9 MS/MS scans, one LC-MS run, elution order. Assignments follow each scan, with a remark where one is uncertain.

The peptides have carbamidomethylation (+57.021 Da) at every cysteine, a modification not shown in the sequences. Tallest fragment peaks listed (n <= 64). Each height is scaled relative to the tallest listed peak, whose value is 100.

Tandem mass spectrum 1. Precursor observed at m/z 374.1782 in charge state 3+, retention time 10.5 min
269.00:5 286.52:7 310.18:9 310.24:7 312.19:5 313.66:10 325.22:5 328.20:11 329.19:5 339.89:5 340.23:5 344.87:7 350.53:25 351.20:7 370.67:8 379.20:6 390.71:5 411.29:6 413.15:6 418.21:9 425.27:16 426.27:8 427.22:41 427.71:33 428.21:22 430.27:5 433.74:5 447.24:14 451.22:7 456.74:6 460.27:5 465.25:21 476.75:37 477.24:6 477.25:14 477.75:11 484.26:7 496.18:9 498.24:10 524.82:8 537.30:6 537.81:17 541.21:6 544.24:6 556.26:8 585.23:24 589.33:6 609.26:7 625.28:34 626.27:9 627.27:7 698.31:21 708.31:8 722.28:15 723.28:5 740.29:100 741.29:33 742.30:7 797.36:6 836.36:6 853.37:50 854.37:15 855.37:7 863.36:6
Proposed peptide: APVLDCHTAH (0.99)
Monoisotopic mass: 1119.5131 Da; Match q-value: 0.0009; Neutral mass: 1119.513 Da; Residues whose order the peaks leave open: T8-H10
Peaks accounted for:
269.00 5 unknown
286.52 7 unknown
310.18 9 y3-18
310.24 7 unknown
312.19 5 unknown
313.66 10 unknown
325.22 5 unknown
328.20 11 y3
329.19 5 unknown
339.89 5 unknown
340.23 5 unknown
344.87 7 unknown
350.53 25 y9^3
351.20 7 unknown
370.67 8 y6^2
379.20 6 unknown
390.71 5 unknown
411.29 6 unknown
413.15 6 unknown
418.21 9 y7-18^2
425.27 16 unknown
426.27 8 unknown
427.22 41 y7^2
427.71 33 unknown
428.21 22 unknown
430.27 5 unknown
433.74 5 unknown
447.24 14 y4-18
451.22 7 unknown
456.74 6 unknown
460.27 5 unknown
465.25 21 y4
476.75 37 y8^2
477.24 6 unknown
477.25 14 unknown
477.75 11 unknown
484.26 7 unknown
496.18 9 b5
498.24 10 unknown
524.82 8 unknown
537.30 6 unknown
537.81 17 unknown
541.21 6 unknown
544.24 6 unknown
556.26 8 unknown
585.23 24 unknown
589.33 6 unknown
609.26 7 unknown
625.28 34 y5
626.27 9 y5 13C
627.27 7 unknown
698.31 21 unknown
708.31 8 unknown
722.28 15 y6-18
723.28 5 y6-18 13C
740.29 100 y6
741.29 33 y6 13C
742.30 7 unknown
797.36 6 unknown
836.36 6 unknown
853.37 50 y7
854.37 15 y7 13C
855.37 7 unknown
863.36 6 unknown

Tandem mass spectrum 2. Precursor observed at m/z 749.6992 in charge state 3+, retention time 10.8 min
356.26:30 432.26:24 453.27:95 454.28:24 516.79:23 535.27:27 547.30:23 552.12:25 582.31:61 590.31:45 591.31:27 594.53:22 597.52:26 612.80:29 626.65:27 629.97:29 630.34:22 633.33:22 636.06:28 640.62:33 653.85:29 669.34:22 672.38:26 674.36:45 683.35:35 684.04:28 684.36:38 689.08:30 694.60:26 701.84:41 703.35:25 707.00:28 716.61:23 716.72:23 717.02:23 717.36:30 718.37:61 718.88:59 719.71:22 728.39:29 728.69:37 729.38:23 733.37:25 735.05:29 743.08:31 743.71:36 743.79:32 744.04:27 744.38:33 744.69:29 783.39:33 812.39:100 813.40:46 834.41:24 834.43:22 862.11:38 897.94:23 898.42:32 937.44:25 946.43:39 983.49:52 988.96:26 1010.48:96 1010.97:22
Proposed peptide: VQKM(+15.99)ETKTESSGIETEPTVH (0.99)
Monoisotopic mass: 2246.0736 Da; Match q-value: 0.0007; Neutral mass: 2246.076 Da; Residues whose order the peaks leave open: V1-Q2, K3-T6, K7-S10, G12-I13, P17-H20
Peaks accounted for:
356.26 30 y3 or b3
432.26 24 unknown
453.27 95 y4
454.28 24 y4 13C
516.79 23 unknown
535.27 27 y10^2
547.30 23 unknown
552.12 25 unknown
582.31 61 y5
590.31 45 unknown
591.31 27 unknown
594.53 22 unknown
597.52 26 unknown
612.80 29 unknown
626.65 27 unknown
629.97 29 unknown
630.34 22 unknown
633.33 22 b11^2
636.06 28 unknown
640.62 33 unknown
653.85 29 unknown
669.34 22 unknown
672.38 26 unknown
674.36 45 y18^3
683.35 35 y6
684.04 28 unknown
684.36 38 unknown
689.08 30 unknown
694.60 26 unknown
701.84 41 unknown
703.35 25 unknown
707.00 28 unknown
716.61 23 unknown
716.72 23 unknown
717.02 23 unknown
717.36 30 unknown
718.37 61 b13^2
718.88 59 unknown
719.71 22 unknown
728.39 29 unknown
728.69 37 unknown
729.38 23 unknown
733.37 25 b6
735.05 29 unknown
743.08 31 unknown
743.71 36 precursor-18^3
743.79 32 unknown
744.04 27 unknown
744.38 33 unknown
744.69 29 unknown
783.39 33 unknown
812.39 100 y7
813.40 46 y7 13C
834.41 24 unknown
834.43 22 unknown
862.11 38 unknown
897.94 23 unknown
898.42 32 b16^2
937.44 25 unknown
946.43 39 y17^2 or b17^2
983.49 52 unknown
988.96 26 unknown
1010.48 96 y18^2
1010.97 22 unknown

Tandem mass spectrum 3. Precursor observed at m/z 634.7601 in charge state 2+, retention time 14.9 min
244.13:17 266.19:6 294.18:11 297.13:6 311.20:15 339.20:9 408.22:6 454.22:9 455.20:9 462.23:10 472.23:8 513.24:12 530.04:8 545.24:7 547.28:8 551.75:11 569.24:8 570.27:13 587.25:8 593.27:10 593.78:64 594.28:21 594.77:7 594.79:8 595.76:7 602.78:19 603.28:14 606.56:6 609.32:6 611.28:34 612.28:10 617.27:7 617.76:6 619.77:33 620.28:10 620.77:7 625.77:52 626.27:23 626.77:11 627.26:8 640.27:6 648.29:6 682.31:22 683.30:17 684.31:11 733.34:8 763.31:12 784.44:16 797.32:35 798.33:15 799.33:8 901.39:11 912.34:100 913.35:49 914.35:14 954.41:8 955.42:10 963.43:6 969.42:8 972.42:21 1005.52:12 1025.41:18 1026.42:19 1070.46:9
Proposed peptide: ENIDDAKDAM(+15.99)M (0.65) or ENIDDAKDAMM(+15.99) (0.35)
Neutral mass: 1267.506 Da
Peaks accounted for (first sequence):
244.13 17 b2
266.19 6 unknown
294.18 11 unknown
297.13 6 y2
311.20 15 unknown
339.20 9 b3-18
408.22 6 unknown
454.22 9 b4-18
455.20 9 unknown
462.23 10 unknown
472.23 8 b4
513.24 12 y9^2
530.04 8 unknown
545.24 7 unknown
547.28 8 unknown
551.75 11 unknown
569.24 8 b5-18
570.27 13 y10^2 or b5-17
587.25 8 b5
593.27 10 y5-18
593.78 64 unknown
594.28 21 y5-17
594.77 7 unknown
594.79 8 unknown
595.76 7 unknown
602.78 19 unknown
603.28 14 unknown
606.56 6 unknown
609.32 6 unknown
611.28 34 y5
612.28 10 y5 13C
617.27 7 unknown
617.76 6 unknown
619.77 33 unknown
620.28 10 unknown
620.77 7 unknown
625.77 52 precursor-18^2
626.27 23 unknown
626.77 11 unknown
627.26 8 unknown
640.27 6 b6-18
648.29 6 unknown
682.31 22 y6
683.30 17 unknown
684.31 11 unknown
733.34 8 unknown
763.31 12 unknown
784.44 16 unknown
797.32 35 y7
798.33 15 y7 13C
799.33 8 unknown
901.39 11 b8
912.34 100 y8
913.35 49 y8 13C
914.35 14 unknown
954.41 8 b9-18
955.42 10 b9-17
963.43 6 unknown
969.42 8 unknown
972.42 21 b9
1005.52 12 unknown
1025.41 18 y9
1026.42 19 unknown
1070.46 9 unknown

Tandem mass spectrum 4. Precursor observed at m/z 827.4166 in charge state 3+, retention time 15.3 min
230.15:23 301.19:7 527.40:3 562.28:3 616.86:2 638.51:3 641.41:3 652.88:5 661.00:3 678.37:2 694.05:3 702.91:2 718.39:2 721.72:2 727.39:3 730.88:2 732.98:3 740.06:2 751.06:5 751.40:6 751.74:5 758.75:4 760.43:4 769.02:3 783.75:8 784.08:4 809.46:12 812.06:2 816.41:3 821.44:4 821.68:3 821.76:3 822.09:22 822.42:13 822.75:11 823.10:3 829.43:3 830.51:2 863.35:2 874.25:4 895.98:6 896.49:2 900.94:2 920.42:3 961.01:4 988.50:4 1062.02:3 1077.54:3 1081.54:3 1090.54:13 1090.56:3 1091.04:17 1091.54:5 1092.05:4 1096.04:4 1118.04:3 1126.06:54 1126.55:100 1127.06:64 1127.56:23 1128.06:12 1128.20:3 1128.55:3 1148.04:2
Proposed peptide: KGVIKDKYGKDATNVGDEGGFAPN (0.90)
Monoisotopic mass: 2479.2343 Da; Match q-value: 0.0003; Neutral mass: 2479.228 Da; Residues whose order the peaks leave open: K1-G2, V3-D6, K7-T13, N14-V15, G16-E18, G20-F21
Peaks accounted for:
230.15 23 y2
301.19 7 y3
527.40 3 unknown
562.28 3 y6
616.86 2 unknown
638.51 3 unknown
641.41 3 b6
652.88 5 unknown
661.00 3 unknown
678.37 2 unknown
694.05 3 unknown
702.91 2 b13^2
718.39 2 unknown
721.72 2 unknown
727.39 3 unknown
730.88 2 unknown
732.98 3 unknown
740.06 2 unknown
751.06 5 unknown
751.40 6 unknown
751.74 5 unknown
758.75 4 unknown
760.43 4 unknown
769.02 3 unknown
783.75 8 b23^3
784.08 4 unknown
809.46 12 b15^2
812.06 2 unknown
816.41 3 unknown
821.44 4 unknown
821.68 3 unknown
821.76 3 unknown
822.09 22 unknown
822.42 13 unknown
822.75 11 unknown
823.10 3 unknown
829.43 3 unknown
830.51 2 unknown
863.35 2 y9
874.25 4 unknown
895.98 6 unknown
896.49 2 unknown
900.94 2 unknown
920.42 3 y18^2
961.01 4 unknown
988.50 4 b19^2
1062.02 3 unknown
1077.54 3 unknown
1081.54 3 unknown
1090.54 13 unknown
1090.56 3 unknown
1091.04 17 b21^2
1091.54 5 unknown
1092.05 4 unknown
1096.04 4 unknown
1118.04 3 unknown
1126.06 54 unknown
1126.55 100 b22^2
1127.06 64 unknown
1127.56 23 unknown
1128.06 12 unknown
1128.20 3 unknown
1128.55 3 unknown
1148.04 2 y22^2

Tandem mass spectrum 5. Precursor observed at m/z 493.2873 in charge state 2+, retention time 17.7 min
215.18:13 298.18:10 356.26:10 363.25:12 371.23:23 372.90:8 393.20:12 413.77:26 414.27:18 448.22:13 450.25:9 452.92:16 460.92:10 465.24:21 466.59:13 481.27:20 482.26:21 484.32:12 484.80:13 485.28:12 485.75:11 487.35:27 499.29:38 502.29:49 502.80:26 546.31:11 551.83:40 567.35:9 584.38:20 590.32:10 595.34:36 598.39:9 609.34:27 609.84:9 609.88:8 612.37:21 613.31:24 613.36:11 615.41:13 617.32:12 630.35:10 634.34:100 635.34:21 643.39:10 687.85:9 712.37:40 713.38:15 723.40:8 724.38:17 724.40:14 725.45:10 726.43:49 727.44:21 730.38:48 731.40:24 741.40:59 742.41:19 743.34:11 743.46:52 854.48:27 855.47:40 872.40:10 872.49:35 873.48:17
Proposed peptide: LEQQNKIL (0.90) or LEQQNKLL (0.10)
Monoisotopic mass: 984.5604 Da; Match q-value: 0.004; Neutral mass: 984.560 Da; Residues whose order the peaks leave open: none
Peaks accounted for (first sequence):
215.18 13 a2
298.18 10 unknown
356.26 10 y3-17
363.25 12 unknown
371.23 23 b3
372.90 8 unknown
393.20 12 unknown
413.77 26 unknown
414.27 18 unknown
448.22 13 unknown
450.25 9 unknown
452.92 16 unknown
460.92 10 unknown
465.24 21 unknown
466.59 13 unknown
481.27 20 b4-18
482.26 21 b4-17
484.32 12 precursor-18^2
484.80 13 unknown
485.28 12 unknown
485.75 11 unknown
487.35 27 y4
499.29 38 b4
502.29 49 unknown
502.80 26 unknown
546.31 11 unknown
551.83 40 unknown
567.35 9 unknown
584.38 20 unknown
590.32 10 unknown
595.34 36 b5-18
598.39 9 y5-17
609.34 27 unknown
609.84 9 unknown
609.88 8 unknown
612.37 21 unknown
613.31 24 b5
613.36 11 unknown
615.41 13 y5
617.32 12 unknown
630.35 10 unknown
634.34 100 unknown
635.34 21 unknown
643.39 10 unknown
687.85 9 unknown
712.37 40 unknown
713.38 15 unknown
723.40 8 b6-18
724.38 17 b6-17
724.40 14 unknown
725.45 10 unknown
726.43 49 unknown
727.44 21 unknown
730.38 48 unknown
731.40 24 unknown
741.40 59 b6
742.41 19 b6 13C
743.34 11 unknown
743.46 52 y6
854.48 27 b7
855.47 40 y7-17
872.40 10 unknown
872.49 35 y7
873.48 17 y7 13C

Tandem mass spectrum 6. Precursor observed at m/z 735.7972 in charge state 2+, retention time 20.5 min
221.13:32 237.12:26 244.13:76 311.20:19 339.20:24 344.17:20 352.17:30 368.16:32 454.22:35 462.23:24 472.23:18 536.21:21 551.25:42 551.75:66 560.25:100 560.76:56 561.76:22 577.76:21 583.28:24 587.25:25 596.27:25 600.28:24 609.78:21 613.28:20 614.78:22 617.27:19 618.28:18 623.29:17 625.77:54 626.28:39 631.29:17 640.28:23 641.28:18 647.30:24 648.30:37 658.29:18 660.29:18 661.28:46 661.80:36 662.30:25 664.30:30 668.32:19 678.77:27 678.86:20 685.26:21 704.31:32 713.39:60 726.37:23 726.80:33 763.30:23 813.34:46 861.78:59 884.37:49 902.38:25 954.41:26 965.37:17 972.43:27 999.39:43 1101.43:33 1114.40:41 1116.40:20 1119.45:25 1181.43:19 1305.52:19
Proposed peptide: ENIDDAKDAM(+15.99)MAM (0.98)
Monoisotopic mass: 1469.5837 Da; Neutral mass: 1469.580 Da; Residues whose order the peaks leave open: E1-N2, D8-A9
Peaks accounted for:
221.13 32 y2
237.12 26 unknown
244.13 76 b2
311.20 19 unknown
339.20 24 b3-18
344.17 20 unknown
352.17 30 y3
368.16 32 unknown
454.22 35 b4-18
462.23 24 unknown
472.23 18 b4
536.21 21 unknown
551.25 42 unknown
551.75 66 unknown
560.25 100 b10^2
560.76 56 unknown
561.76 22 unknown
577.76 21 unknown
583.28 24 unknown
587.25 25 b5
596.27 25 unknown
600.28 24 unknown
609.78 21 unknown
613.28 20 unknown
614.78 22 unknown
617.27 19 unknown
618.28 18 unknown
623.29 17 unknown
625.77 54 b11^2
626.28 39 unknown
631.29 17 unknown
640.28 23 b6-18
641.28 18 unknown
647.30 24 unknown
648.30 37 unknown
658.29 18 b6
660.29 18 unknown
661.28 46 b12^2
661.80 36 unknown
662.30 25 unknown
664.30 30 unknown
668.32 19 unknown
678.77 27 unknown
678.86 20 unknown
685.26 21 y6
704.31 32 unknown
713.39 60 unknown
726.37 23 unknown
726.80 33 precursor-18^2
763.30 23 unknown
813.34 46 y7
861.78 59 unknown
884.37 49 y8
902.38 25 unknown
954.41 26 b9-18
965.37 17 unknown
972.43 27 b9
999.39 43 y9
1101.43 33 b10-18
1114.40 41 y10
1116.40 20 unknown
1119.45 25 b10
1181.43 19 unknown
1305.52 19 unknown

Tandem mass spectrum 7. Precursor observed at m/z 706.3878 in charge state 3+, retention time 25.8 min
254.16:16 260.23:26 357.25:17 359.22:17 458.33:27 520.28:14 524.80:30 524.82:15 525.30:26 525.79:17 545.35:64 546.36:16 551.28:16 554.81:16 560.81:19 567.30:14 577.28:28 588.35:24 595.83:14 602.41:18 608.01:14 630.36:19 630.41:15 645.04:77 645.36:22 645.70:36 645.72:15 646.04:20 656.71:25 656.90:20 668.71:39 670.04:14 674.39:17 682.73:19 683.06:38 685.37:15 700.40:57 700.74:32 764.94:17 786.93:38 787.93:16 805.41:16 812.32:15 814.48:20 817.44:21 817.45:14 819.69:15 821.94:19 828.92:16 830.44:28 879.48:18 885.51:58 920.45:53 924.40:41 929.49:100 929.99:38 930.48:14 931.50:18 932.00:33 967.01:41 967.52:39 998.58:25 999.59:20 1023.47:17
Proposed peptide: ALATKTEVALAKDMESPTKL (0.99)
Monoisotopic mass: 2116.1450 Da; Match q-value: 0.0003; Neutral mass: 2116.142 Da; Residues whose order the peaks leave open: K5-V8, P17-T18, K19-L20
Peaks accounted for:
254.16 16 unknown
260.23 26 y2
357.25 17 b4
359.22 17 unknown
458.33 27 y4
520.28 14 unknown
524.80 30 y9^2
524.82 15 unknown
525.30 26 unknown
525.79 17 unknown
545.35 64 y5
546.36 16 y5 13C
551.28 16 unknown
554.81 16 unknown
560.81 19 unknown
567.30 14 unknown
577.28 28 unknown
588.35 24 unknown
595.83 14 unknown
602.41 18 unknown
608.01 14 unknown
630.36 19 unknown
630.41 15 unknown
645.04 77 y18^3
645.36 22 unknown
645.70 36 unknown
645.72 15 unknown
646.04 20 unknown
656.71 25 unknown
656.90 20 b13^2
668.71 39 unknown
670.04 14 unknown
674.39 17 y6
682.73 19 unknown
683.06 38 y19^3
685.37 15 unknown
700.40 57 precursor-18^3
700.74 32 unknown
764.94 17 unknown
786.93 38 b15^2
787.93 16 unknown
805.41 16 y7
812.32 15 unknown
814.48 20 b8
817.44 21 unknown
817.45 14 unknown
819.69 15 unknown
821.94 19 unknown
828.92 16 unknown
830.44 28 b16^2
879.48 18 unknown
885.51 58 b9
920.45 53 y8
924.40 41 unknown
929.49 100 b18^2
929.99 38 unknown
930.48 14 unknown
931.50 18 unknown
932.00 33 y17^2
967.01 41 y18^2
967.52 39 unknown
998.58 25 b10
999.59 20 unknown
1023.47 17 unknown

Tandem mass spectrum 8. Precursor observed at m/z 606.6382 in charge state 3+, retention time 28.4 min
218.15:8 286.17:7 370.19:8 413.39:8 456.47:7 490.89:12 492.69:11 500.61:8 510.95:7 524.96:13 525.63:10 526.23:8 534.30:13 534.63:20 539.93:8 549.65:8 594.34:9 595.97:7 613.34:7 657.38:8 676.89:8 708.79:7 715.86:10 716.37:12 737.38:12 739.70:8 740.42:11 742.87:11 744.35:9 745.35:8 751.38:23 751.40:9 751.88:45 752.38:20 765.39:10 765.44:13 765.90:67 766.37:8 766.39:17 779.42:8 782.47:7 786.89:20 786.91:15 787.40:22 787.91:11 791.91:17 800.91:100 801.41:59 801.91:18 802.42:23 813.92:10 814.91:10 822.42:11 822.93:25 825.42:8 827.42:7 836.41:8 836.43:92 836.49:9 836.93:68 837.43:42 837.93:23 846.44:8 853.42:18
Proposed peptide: LGDEETVRKAMEAVAAQ (0.55)
Neutral mass: 1816.893 Da
Peaks accounted for:
218.15 8 y2
286.17 7 b3
370.19 8 y4-18
413.39 8 unknown
456.47 7 unknown
490.89 12 unknown
492.69 11 unknown
500.61 8 unknown
510.95 7 unknown
524.96 13 unknown
525.63 10 unknown
526.23 8 b5-18
534.30 13 unknown
534.63 20 unknown
539.93 8 unknown
549.65 8 unknown
594.34 9 unknown
595.97 7 unknown
613.34 7 unknown
657.38 8 unknown
676.89 8 unknown
708.79 7 unknown
715.86 10 b13^2
716.37 12 unknown
737.38 12 unknown
739.70 8 unknown
740.42 11 unknown
742.87 11 unknown
744.35 9 b7
745.35 8 unknown
751.38 23 unknown
751.40 9 unknown
751.88 45 unknown
752.38 20 unknown
765.39 10 unknown
765.44 13 b14^2
765.90 67 unknown
766.37 8 unknown
766.39 17 unknown
779.42 8 unknown
782.47 7 unknown
786.89 20 unknown
786.91 15 unknown
787.40 22 unknown
787.91 11 unknown
791.91 17 unknown
800.91 100 b15^2
801.41 59 unknown
801.91 18 unknown
802.42 23 unknown
813.92 10 unknown
814.91 10 unknown
822.42 11 unknown
822.93 25 unknown
825.42 8 unknown
827.42 7 b16-18^2
836.41 8 unknown
836.43 92 b16^2
836.49 9 unknown
836.93 68 unknown
837.43 42 unknown
837.93 23 unknown
846.44 8 unknown
853.42 18 unknown

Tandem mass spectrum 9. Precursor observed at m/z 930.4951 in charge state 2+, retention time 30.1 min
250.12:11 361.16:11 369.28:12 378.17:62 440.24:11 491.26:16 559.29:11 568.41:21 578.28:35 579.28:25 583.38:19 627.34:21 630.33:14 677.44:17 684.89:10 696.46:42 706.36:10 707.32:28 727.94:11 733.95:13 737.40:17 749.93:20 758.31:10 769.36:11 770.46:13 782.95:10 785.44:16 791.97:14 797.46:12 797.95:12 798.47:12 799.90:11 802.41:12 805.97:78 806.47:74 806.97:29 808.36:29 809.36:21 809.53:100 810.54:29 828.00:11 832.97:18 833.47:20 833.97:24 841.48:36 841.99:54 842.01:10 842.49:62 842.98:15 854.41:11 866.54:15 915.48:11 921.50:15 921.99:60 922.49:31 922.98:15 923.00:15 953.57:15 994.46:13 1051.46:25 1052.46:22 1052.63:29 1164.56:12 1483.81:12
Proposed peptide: LLKVNQIGSVTESIQAC (0.50) or LLKVNQIGSVTESLQAC (0.50)
Neutral mass: 1858.976 Da
Peaks accounted for (first sequence):
250.12 11 y2
361.16 11 y3-17
369.28 12 unknown
378.17 62 y3
440.24 11 unknown
491.26 16 y4
559.29 11 unknown
568.41 21 b5
578.28 35 y5
579.28 25 unknown
583.38 19 unknown
627.34 21 unknown
630.33 14 unknown
677.44 17 unknown
684.89 10 unknown
696.46 42 b6
706.36 10 unknown
707.32 28 y6
727.94 11 unknown
733.95 13 unknown
737.40 17 unknown
749.93 20 unknown
758.31 10 unknown
769.36 11 unknown
770.46 13 unknown
782.95 10 unknown
785.44 16 unknown
791.97 14 unknown
797.46 12 unknown
797.95 12 unknown
798.47 12 unknown
799.90 11 unknown
802.41 12 unknown
805.97 78 b15^2
806.47 74 unknown
806.97 29 unknown
808.36 29 y7
809.36 21 unknown
809.53 100 b7
810.54 29 b7 13C
828.00 11 unknown
832.97 18 unknown
833.47 20 unknown
833.97 24 unknown
841.48 36 b16^2
841.99 54 unknown
842.01 10 unknown
842.49 62 unknown
842.98 15 unknown
854.41 11 unknown
866.54 15 b8
915.48 11 unknown
921.50 15 unknown
921.99 60 precursor-18^2
922.49 31 unknown
922.98 15 unknown
923.00 15 unknown
953.57 15 b9
994.46 13 y9
1051.46 25 y10
1052.46 22 unknown
1052.63 29 b10
1164.56 12 y11
1483.81 12 unknown

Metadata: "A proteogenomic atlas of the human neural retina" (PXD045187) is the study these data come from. Sample source (organism): Homo sapiens. Cleavage enzyme: chymotrypsin. Source instrument: timsTOF Pro 2. Expect fragment mass errors of up to 0.5 m/z.